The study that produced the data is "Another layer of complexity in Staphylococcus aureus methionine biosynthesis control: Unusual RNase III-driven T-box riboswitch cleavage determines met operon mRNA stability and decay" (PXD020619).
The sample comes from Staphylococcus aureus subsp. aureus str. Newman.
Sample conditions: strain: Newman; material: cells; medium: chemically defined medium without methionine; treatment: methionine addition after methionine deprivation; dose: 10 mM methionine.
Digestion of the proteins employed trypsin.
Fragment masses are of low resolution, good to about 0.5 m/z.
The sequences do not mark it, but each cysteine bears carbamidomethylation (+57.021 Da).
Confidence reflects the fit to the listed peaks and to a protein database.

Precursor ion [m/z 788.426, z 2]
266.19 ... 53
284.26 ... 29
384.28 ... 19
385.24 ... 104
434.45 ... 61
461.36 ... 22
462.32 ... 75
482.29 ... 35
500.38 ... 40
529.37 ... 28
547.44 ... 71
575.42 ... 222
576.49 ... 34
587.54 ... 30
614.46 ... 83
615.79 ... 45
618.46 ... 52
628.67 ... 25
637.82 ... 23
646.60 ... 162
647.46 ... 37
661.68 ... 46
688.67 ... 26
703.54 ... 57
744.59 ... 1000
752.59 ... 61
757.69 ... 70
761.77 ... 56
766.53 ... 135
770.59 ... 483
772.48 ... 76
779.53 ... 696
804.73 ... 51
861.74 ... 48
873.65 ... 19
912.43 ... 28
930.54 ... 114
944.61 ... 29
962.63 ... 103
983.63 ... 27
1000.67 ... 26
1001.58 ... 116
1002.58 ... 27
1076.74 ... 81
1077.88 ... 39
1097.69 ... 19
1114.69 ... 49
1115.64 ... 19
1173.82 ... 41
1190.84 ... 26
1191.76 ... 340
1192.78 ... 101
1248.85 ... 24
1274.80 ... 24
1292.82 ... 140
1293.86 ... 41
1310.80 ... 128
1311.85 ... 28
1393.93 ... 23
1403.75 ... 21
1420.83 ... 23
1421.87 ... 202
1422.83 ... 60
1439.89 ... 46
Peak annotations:
284.26,y2 +EK(+8)
385.24,y3 +T
500.38,y4 +D
614.46,y5 +N
772.48,y7 +GT
930.54,y9 +GT
1001.58,y10 +A
1114.69,y11 +I
1310.80,y13 +PV
462.32,b4
575.42,b5 +I
646.60,b6 +A
703.54,b7 +G
804.73,b8 +T
861.74,b9 +G
962.63,b10 +T
1076.74,b11 +N
1191.76,b12 +D
1292.82,b13 +T
1421.87,b14 +E
482.29,y4-18
983.63,y10-18
1097.69,y11-17
628.67,b6-18
944.61,b10-18
1173.82,b12-18
1274.80,b13-18
1403.75,b14-18
434.45,a4
547.44,a5
618.46,a6
1393.93,a14
779.53,precursor-18^2+
576.49,b5 13C
647.46,b6 13C
1002.58,y10 13C
1077.88,b11 13C
1115.64,y11 13C
1192.78,b12 13C
1293.86,b13 13C
1311.85,y13 13C
1422.83,b14 13C
Hits:
  R(+10)VPVIAGTGTNDTEK(+8) (prob. 99%)
Modified residues: a heavy SILAC label on R1 and a heavy SILAC label on K15 | Formula: C53[13C]12H112N14[15N]6O24 | Monoisotopic mass: 1574.8383 Da | Share of listed intensity explained: 62% | Bond coverage: 12 of 14 | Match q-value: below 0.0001 | Protein match: 4-hydroxy-tetrahydrodipicolinate synthase (dapA, A6QGU6) | Position in protein: 72-86 | Species: Staphylococcus aureus | Order not shown by the fragments: R1-V2, P3-V4